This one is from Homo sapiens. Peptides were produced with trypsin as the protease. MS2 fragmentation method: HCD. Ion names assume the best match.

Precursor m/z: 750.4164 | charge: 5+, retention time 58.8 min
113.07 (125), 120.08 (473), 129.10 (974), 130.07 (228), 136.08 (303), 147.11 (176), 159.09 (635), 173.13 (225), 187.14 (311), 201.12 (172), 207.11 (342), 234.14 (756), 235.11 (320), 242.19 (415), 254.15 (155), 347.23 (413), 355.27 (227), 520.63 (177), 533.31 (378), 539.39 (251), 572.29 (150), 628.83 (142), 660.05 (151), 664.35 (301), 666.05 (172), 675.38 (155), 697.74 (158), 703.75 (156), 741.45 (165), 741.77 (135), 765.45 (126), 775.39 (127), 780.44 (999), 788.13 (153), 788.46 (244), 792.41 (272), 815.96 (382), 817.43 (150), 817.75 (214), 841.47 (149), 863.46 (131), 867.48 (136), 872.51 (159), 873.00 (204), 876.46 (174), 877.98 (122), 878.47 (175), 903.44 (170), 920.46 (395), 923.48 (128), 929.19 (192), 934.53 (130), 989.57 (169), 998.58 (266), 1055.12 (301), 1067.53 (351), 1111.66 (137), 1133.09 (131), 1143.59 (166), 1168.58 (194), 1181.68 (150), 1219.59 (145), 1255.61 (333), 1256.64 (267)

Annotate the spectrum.
- y1-H2O, 129.10
- y2, 234.14
- imm. W, 159.09
- imm. F, 120.08
- b2, 242.19
- y3, 347.23
- y7, 920.46
- y4, 533.31
- y8, 1067.53
- y10, 1255.61
- imm. Y, 136.08
- b19²⁺, 1055.12
- y5, 664.35
- y6, 792.41
- b18²⁺, 998.58
- b5, 539.39
- b3, 355.27
- int. SI-CO, 173.13
- y9, 1168.58
- y1, 147.11
- int. SI, 201.12
- b18³⁺, 666.05
- y7-NH3, 903.44
- b18-H2O²⁺, 989.57
- b19³⁺, 703.75
- b22-H2O²⁺, 1181.68
- b20²⁺, 1111.66
- y6-NH3, 775.39

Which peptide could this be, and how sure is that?
1. IKIIAPPERKYSVWIGGSILASLSTFQQMWISK 99%

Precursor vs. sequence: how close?
The calculated m/z equals 750.4190; accordingly, the error equals -3.5 ppm.

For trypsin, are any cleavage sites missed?
3, C-terminal to K2, R9 and K10.

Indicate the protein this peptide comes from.
Actin, cytoplasmic 2 (ACTG1, P63261), residues 327 to 359; it is shared, with other genes numbering 5.